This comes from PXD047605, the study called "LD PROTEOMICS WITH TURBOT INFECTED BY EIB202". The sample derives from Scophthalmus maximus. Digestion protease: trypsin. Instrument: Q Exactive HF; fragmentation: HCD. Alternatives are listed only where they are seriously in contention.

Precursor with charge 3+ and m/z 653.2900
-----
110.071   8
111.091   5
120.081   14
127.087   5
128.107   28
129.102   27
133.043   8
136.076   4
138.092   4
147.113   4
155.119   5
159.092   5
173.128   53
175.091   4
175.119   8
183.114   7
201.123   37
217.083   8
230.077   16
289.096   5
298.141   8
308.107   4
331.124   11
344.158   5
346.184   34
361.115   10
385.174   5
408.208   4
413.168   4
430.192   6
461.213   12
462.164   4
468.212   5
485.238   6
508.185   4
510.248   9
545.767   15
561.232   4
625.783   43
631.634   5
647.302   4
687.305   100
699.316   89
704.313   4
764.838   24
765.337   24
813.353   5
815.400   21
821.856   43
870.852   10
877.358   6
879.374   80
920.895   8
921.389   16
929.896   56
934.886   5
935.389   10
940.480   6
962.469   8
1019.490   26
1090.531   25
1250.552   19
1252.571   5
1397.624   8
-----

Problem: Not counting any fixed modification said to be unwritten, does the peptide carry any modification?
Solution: Yes (carbamidomethylation on C7).

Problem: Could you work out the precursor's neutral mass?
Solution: Taking the proton mass 1.00728 off the m/z and then multiplying by 3 gives 1956.848 Da.

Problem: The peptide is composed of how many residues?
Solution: Residues: 17.

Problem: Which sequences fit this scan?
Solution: VTDNMFC(cam)AGFKPEDGNR 99%

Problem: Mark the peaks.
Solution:
- y1, 175.119
- y3, 346.184
- y4, 461.213
- y6, 687.305
- y6^2, 344.158
- y7, 815.400
- y7^2, 408.208
- y8, 962.469
- y9, 1019.490
- y9^2, 510.248
- y10, 1090.531
- y10^2, 545.767
- y11, 1250.552
- y11^2, 625.783
- y12, 1397.624
- y12^2, 699.316
- y13^2, 764.838
- y14^2, 821.856
- y15^2, 879.374
- y16^2, 929.896
- b2, 201.123
- b4, 430.192
- b5, 561.232
- y15-NH3^2, 870.852
- y16-H2O^2, 920.895
- y16-NH3^2, 921.389
- b2-H2O, 183.114
- b3-H2O, 298.141
- b4-NH3, 413.168
- a2, 173.128
- internal-TD, 217.083
- internal-DN, 230.077
- internal-C(cam)AG, 289.096
- internal-FC(cam), 308.107
- internal-TDN, 331.124
- internal-DNM, 361.115
- internal-TDNM, 462.164
- internal-DNMF, 508.185
- imm F, 120.081
- imm C(cam), 133.043
- y13^2 M+1, 765.337

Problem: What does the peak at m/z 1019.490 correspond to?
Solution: The peak at m/z 1019.490 is assigned to y9, which represents the last 9 residues (GFKPEDGNR), charge 1+.

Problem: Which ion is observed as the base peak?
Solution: The peak at m/z 687.305 comes from y6, that is, the last 6 residues (PEDGNR), charge 1+.